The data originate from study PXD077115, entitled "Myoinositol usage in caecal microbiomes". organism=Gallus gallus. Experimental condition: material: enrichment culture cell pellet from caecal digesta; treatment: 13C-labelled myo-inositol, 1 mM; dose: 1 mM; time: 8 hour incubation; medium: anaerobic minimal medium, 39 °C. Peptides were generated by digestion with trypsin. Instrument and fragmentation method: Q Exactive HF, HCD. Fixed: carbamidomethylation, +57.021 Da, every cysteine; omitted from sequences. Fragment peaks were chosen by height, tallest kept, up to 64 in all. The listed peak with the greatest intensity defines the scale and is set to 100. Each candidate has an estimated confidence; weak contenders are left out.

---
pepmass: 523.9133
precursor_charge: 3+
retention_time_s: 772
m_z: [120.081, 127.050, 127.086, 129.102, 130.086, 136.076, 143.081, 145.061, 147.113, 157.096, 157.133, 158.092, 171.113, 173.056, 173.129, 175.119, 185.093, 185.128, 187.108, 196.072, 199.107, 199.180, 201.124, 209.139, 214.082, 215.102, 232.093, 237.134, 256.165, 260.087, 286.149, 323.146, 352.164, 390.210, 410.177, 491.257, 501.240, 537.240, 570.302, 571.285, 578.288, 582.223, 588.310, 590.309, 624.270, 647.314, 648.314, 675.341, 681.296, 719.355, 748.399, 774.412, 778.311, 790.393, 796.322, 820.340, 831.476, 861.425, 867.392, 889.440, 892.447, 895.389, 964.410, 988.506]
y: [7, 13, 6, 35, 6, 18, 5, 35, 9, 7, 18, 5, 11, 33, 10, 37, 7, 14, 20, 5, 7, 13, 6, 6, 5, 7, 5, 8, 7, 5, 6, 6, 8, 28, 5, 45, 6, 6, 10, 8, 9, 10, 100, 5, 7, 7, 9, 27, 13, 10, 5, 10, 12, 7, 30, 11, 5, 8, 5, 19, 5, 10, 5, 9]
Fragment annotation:
| m/z | ion |
|---|---|
| 175.119 | y1 |
| 390.210 | y3 |
| 491.257 | y4 |
| 588.310 | y5 |
| 675.341 | y6 |
| 774.412 | y7 |
| 889.440 | y8 |
| 988.506 | y9 |
| 173.056 | b2 |
| 260.087 | b3 |
| 582.223 | b6 |
| 681.296 | b7 |
| 796.322 | b8 |
| 895.389 | b9 |
| 158.092 | y1-NH3 |
| 286.149 | y2-NH3 |
| 570.302 | y5-H2O |
| 571.285 | y5-NH3 |
| 647.314 | y12-NH3^2 |
| 778.311 | b8-H2O |
| 964.410 | b10-H2O |
| 145.061 | a2 |
| 232.093 | a3 |
| 867.392 | a9 |
| 157.096 | SP-CO internal |
| 171.113 | PT-CO internal |
| 185.093 | SP internal |
| 187.108 | VS internal |
| 199.107 | PT internal |
| 209.139 | HV-CO internal |
| 215.102 | VD internal |
| 237.134 | HV internal |
| 323.146 | GQH internal |
| 352.164 | HVD internal |
| 410.177 | SGQH internal |
Possible sequences:
- DGSGQHVDVSPTSQR (99%)
Molecular formula: C62H100N22O26
Theoretical neutral mass: 1568.7179 Da
Precursor mass error: +0.1 ppm
Taxon: Gallus gallus